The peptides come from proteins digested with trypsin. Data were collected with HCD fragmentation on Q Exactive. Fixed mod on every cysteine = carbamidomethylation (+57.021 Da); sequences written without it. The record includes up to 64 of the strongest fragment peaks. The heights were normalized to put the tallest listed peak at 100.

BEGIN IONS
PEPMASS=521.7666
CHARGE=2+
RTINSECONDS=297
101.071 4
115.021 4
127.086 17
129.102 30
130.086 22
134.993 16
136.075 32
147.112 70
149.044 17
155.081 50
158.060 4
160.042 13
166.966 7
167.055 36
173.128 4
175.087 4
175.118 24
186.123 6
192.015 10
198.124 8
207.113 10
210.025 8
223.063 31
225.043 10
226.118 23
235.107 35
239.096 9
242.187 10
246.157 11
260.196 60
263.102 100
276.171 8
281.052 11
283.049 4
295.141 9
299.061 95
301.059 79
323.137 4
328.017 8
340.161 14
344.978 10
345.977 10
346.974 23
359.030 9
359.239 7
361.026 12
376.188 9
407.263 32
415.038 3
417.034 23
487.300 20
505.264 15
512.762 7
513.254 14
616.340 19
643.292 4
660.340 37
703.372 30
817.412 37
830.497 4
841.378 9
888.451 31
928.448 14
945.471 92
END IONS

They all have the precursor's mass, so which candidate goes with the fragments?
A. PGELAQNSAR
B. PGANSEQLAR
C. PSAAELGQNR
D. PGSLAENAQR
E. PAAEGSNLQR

Candidate B.

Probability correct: 99%
Annotation: y1 = 175.12, y2 = 246.16, y3 = 359.24, y4 = 487.30, y5 = 616.34, y6 = 703.37, y7 = 817.41, y8 = 888.45, y9 = 945.47, b2 = 155.08, b3 = 226.12, b4 = 340.16, y9-17 = 928.45, b4-17 = 323.14, a2 = 127.09, a3 = 198.12, parent-18^2+ = 512.76, parent-17^2+ = 513.25, Imm-Q = 101.07